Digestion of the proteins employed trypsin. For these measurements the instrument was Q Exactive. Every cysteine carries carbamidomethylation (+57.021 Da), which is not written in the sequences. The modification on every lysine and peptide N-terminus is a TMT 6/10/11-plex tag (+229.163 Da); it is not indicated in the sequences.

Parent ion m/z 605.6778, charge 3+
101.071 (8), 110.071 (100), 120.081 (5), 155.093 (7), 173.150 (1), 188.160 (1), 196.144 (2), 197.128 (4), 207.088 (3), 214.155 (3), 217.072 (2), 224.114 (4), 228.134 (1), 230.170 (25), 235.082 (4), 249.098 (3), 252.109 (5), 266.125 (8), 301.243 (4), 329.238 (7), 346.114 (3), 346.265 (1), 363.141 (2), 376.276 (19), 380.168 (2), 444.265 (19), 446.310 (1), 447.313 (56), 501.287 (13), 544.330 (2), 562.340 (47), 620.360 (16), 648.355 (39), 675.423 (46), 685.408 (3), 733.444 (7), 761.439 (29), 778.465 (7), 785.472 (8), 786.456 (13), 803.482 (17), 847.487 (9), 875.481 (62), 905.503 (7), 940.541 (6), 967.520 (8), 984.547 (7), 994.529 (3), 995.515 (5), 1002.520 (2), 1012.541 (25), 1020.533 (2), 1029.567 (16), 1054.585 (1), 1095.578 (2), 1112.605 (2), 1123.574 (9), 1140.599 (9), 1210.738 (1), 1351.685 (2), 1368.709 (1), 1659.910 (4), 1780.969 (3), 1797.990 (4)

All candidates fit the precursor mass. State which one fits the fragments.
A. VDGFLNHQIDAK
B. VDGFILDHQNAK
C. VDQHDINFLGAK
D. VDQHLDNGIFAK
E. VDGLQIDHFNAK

The answer is A, VDGFLNHQIDAK. Matches among the b and y ions: 16 for A, 9 for B, 5 for C, 5 for D and 6 for E.

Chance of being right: 99%
Marked peaks: 376.276 = y1, 447.313 = y2, 562.340 = y3, 675.423 = y4, 803.482 = y5, 940.541 = y6, 1054.585 = y7, 329.238 = b1, 444.265 = b2, 501.287 = b3, 648.355 = b4, 761.439 = b5, 875.481 = b6, 1012.541 = b7, 1140.599 = b8, 1368.709 = b10, 544.330 = y3-18, 785.472 = y5-18, 786.456 = y5-17, 994.529 = b7-18, 995.515 = b7-17, 1123.574 = b8-17, 1351.685 = b10-17, 301.243 = a1, 620.360 = a4, 733.444 = a5, 847.487 = a6, 984.547 = a7, 1112.605 = a8, 224.114 = internal-NH-28, 228.134 = internal-LN, 252.109 = internal-NH, 266.125 = internal-HQ, 380.168 = internal-NHQ, 101.071 = Imm-Q, 110.071 = Imm-H, 120.081 = Imm-F, 230.170 = whole tag